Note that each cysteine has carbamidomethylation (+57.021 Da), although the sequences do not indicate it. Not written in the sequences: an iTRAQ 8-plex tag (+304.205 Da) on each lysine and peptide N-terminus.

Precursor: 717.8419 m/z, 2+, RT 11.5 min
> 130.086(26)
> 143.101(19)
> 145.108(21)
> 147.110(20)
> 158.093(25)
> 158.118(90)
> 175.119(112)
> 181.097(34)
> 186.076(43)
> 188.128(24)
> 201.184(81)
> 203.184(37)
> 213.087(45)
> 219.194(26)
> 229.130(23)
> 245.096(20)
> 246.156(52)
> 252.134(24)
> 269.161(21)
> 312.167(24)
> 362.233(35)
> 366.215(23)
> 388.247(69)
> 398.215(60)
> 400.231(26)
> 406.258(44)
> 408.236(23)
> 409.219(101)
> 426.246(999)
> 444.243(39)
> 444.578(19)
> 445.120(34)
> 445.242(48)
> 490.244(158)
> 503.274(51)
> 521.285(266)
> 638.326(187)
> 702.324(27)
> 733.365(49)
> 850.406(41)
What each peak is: 175.119 [y1 +R], 246.156 [y2 +A], 490.244 [y4 +PM(+15.99)], 702.324 [y6 +PD], 406.258 [b1 +T], 521.285 [b2 +D], 733.365 [b4 +PD], 158.093 [y1-NH3], 229.130 [y2-NH3], 426.246 [y4-CH4SO], 638.326 [y6-CH4SO], 850.406 [y8-CH4SO], 503.274 [b2-H2O]
Peptide call: TDPDPDPM(+15.99)AR
Probability: 90%
Could also be: none
Theoretical neutral mass: 1433.6763 Da
Intensity explained: 66%
Bonds covered: 6 of 9
Source protein: RNA pseudouridine synthase domain containing 1 (Rpusd1, A6HD41)
Location: 256-265
Observed mass: 1433.669 Da

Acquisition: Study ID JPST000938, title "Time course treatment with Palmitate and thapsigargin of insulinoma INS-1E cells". Sample: Rattus rattus. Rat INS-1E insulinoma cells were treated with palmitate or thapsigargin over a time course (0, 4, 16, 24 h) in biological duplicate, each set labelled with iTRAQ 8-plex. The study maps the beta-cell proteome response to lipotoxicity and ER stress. Sample details: material: INS-1E insulinoma cells; strain: INS-1E. Enzymatic digestion was performed using trypsin. MS2 spectra: HCD, acquired on LTQ Orbitrap Velos.